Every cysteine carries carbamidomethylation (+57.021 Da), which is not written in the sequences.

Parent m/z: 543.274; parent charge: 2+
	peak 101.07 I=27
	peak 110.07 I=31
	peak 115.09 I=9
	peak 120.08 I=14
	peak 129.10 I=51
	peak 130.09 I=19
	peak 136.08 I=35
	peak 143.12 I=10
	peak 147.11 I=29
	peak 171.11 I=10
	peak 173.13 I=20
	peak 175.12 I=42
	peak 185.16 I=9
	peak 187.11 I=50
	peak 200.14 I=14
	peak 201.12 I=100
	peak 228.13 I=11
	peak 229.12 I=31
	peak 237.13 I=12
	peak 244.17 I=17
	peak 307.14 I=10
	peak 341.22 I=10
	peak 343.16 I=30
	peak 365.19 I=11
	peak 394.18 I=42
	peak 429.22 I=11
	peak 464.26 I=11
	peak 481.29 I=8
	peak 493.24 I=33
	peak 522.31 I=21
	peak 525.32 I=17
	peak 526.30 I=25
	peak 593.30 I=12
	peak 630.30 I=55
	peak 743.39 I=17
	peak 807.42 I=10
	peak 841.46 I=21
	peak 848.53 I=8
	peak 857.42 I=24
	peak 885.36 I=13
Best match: DLNIHVSCK [confident]
Molecular formula: C45H76N14O15S
Theoretical neutral mass: 1084.5335 Da
Share of listed intensity explained: 66%
Cleavages seen: 7 of 8
Species: Mus musculus
Neutral mass: 1084.533 Da
Fragment ions: 110.07 (immonium H), 129.10 (y1-H2O), 130.09 (y1-NH3), 147.11 (y1), 187.11 (VS internal), 200.14 (LN-CO internal), 201.12 (a2), 228.13 (LN internal), 229.12 (b2), 237.13 (HV internal), 307.14 (y2), 341.22 (LNI internal), 343.16 (b3), 365.19 (NIH internal), 394.18 (y3), 429.22 (y7++), 464.26 (NIHV internal), 493.24 (y4), 593.30 (b5), 630.30 (y5), 743.39 (y6), 857.42 (y7)

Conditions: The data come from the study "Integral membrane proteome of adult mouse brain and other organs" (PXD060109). Sample source (organism): Mus musculus. Sample details: genotype: wild type; material: spleen; extract: integral membrane fraction (carbonate-extracted); time: adult. Cleaved with trypsin.